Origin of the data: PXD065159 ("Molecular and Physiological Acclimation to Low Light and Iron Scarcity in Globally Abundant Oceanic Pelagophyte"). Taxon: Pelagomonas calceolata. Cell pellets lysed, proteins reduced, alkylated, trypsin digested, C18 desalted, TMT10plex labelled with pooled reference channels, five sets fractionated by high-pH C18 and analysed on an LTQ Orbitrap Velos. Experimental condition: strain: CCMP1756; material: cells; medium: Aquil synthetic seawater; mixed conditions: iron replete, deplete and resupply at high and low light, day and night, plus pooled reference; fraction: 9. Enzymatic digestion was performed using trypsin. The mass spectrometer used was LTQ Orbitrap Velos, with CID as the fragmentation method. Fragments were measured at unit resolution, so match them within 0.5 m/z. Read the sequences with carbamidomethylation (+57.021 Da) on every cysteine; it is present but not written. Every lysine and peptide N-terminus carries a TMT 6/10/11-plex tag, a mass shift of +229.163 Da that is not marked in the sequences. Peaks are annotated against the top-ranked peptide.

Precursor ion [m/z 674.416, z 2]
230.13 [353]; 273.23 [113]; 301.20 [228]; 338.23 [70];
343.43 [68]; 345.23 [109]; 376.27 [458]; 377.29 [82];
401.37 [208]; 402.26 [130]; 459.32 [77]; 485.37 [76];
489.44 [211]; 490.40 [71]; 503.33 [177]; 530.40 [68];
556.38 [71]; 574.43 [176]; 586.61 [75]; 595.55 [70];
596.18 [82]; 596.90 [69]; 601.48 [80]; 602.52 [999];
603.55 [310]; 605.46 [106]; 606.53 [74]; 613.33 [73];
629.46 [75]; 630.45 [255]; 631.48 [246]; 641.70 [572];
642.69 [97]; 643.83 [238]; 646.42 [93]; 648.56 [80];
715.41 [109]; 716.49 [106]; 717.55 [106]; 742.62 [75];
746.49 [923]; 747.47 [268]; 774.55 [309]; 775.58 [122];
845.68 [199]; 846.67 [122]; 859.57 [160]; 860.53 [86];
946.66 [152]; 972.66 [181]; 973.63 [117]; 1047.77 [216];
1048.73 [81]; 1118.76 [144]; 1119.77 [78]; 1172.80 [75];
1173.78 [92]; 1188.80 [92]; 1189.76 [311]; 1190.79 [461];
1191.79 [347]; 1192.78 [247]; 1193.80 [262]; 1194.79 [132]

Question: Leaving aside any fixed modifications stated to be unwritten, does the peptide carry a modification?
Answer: No reportable modification.

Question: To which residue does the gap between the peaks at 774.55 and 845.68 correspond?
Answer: The separation is 71.13, consistent with alanine (A) at residue mass 71.04.

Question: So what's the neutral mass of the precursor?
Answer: M = (m/z − 1.00728) × 2 = 1346.817 Da.

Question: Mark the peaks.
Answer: 376.27 (y1), 489.44 (y2), 602.52 (y3), 717.55 (y4), 774.55 (y5), 845.68 (y6), 946.66 (y7), 1047.77 (y8), 301.20 (b1), 503.33 (b3), 574.43 (b4), 746.49 (b6), 859.57 (b7), 972.66 (b8), 485.37 (b3-H2O), 556.38 (b4-H2O), 613.33 (b5-H2O), 273.23 (a1), 377.29 (y1 13C), 490.40 (y2 13C), 603.55 (y3 13C), 747.47 (b6 13C), 775.58 (y5 13C), 846.67 (y6 13C), 860.53 (b7 13C), 973.63 (b8 13C), 1048.73 (y8 13C)

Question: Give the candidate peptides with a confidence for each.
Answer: ATTAGDLLK, probability 99%

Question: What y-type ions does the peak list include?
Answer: y1, y2, y3, y4, y5, y6, y7 and y8.

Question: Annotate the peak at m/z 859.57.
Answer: At m/z 859.57: b7, corresponding to the first 7 residues (ATTAGDL), charge 1+.

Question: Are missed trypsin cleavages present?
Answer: Zero.